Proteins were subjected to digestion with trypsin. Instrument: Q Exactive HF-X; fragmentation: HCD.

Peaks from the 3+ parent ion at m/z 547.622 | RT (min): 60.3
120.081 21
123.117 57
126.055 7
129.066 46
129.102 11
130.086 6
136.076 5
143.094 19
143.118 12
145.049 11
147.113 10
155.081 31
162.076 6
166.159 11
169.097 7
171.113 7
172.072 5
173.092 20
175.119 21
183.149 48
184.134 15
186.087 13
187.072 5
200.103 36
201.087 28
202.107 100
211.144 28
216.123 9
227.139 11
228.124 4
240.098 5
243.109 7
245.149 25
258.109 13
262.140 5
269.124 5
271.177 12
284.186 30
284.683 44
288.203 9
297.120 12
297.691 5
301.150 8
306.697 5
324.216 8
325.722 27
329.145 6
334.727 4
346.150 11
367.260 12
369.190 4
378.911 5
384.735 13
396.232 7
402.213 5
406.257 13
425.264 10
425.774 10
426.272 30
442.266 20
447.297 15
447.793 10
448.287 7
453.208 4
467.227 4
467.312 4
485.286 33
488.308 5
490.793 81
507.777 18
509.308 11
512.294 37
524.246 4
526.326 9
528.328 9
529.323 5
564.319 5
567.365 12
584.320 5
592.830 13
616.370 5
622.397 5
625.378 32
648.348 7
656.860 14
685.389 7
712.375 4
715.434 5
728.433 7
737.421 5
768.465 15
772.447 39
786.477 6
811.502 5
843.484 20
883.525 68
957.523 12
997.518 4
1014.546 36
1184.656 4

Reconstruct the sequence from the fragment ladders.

Precursor record: m/z 547.622 | charge 3+ | neutral mass 1639.844 Da.

Series: y; read from: C-terminus; start: water plus a proton (19.018):
y1 175.119: +156.101 = R
y2 288.203: +113.084 = L/I
y3 425.264: +137.061 = H
y4 512.294: +87.030 = S
y5 625.378: +113.084 = L/I
y6 772.447: +147.069 = F
y7 843.484: +71.037 = A
y8 957.523: +114.039 = N
y9 1014.546: +57.023 = G
y11 1184.656: +170.110 = a gap that fits A + V, or G + L/I (order open)
Difference between MH+ and the last y ion: 456.20 = a gap, not read here

Here is the b series, read from the N-terminus and starting from a proton (1.007):
b? 129.066: +128.059 = a gap that fits Q, or A + G (order open)
b? 200.103: +71.037 = A
b? 329.145: +129.042 = E

b 329.145 plus y 1184.656 differs from the neutral mass plus two protons by 128.06 = a gap that fits Q, or A + G (order open)

Partial sequence: <128.059>AE<128.06><170.110>GNAFLSHLR. Read L as L or I.

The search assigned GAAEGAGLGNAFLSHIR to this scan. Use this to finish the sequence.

GA accounts for the 128.059 gap (calc. 128.059).
GA accounts for the 128.06 gap (calc. 128.059).
GL accounts for the 170.110 gap (calc. 170.106).
Peptide mass: 1639.843 Da (calculated).

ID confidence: confident
Ion assignments: 120.081 -> imm F, 129.066 -> b2, 175.119 -> y1, 186.087 -> int(GAG), 200.103 -> b3, 240.098 -> int(AEG-H2O), 243.109 -> int(GNA), 258.109 -> int(AEG), 271.177 -> y2-NH3, 288.203 -> y2, 301.150 -> a4, 329.145 -> b4, 425.264 -> y3, 507.777 -> y9 2+, 512.294 -> y4, 564.319 -> y10 2+, 584.320 -> y11-NH3 2+, 592.830 -> y11 2+, 625.378 -> y5, 648.348 -> y13-NH3 2+, 656.860 -> y13 2+, 712.375 -> y14-H2O 2+, 772.447 -> y6, 843.484 -> y7, 957.523 -> y8, 997.518 -> y9-NH3, 1014.546 -> y9, 1184.656 -> y11
Likely interfering peptide: LPPAVQILDK, 2+, precursor 547.33. Ions: 147.113 -> y1, 211.144 -> b2, 262.140 -> y2, 488.308 -> y4, 616.370 -> y5, 715.434 -> y6, 786.477 -> y7, 883.525 -> y8